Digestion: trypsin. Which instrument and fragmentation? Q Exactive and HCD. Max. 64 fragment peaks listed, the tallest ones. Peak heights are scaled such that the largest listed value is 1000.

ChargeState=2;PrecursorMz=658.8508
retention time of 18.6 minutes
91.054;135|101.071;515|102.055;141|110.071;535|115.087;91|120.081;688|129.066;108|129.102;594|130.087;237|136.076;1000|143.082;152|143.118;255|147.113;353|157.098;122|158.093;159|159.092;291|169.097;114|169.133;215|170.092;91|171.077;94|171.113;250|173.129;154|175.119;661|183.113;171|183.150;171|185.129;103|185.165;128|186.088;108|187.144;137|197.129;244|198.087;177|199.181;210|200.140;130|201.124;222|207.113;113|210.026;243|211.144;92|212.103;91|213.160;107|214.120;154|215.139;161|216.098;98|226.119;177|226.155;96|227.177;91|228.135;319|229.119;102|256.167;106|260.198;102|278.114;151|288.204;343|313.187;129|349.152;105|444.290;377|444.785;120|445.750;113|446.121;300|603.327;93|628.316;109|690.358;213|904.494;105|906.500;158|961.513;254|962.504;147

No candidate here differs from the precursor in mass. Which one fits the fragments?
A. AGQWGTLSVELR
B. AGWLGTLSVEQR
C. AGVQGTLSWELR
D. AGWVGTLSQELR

Candidate C: AGVQGTLSWELR.

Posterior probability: 0.99
Fragment annotation:
mz,ion
175.12,y1
101.07,a2
288.20,y2
228.14,b3
159.09,immonium W
961.51,y8
690.36,y5
158.09,y1-17
102.06,immonium E
200.14,a3
129.07,b2
904.49,y7
603.33,y4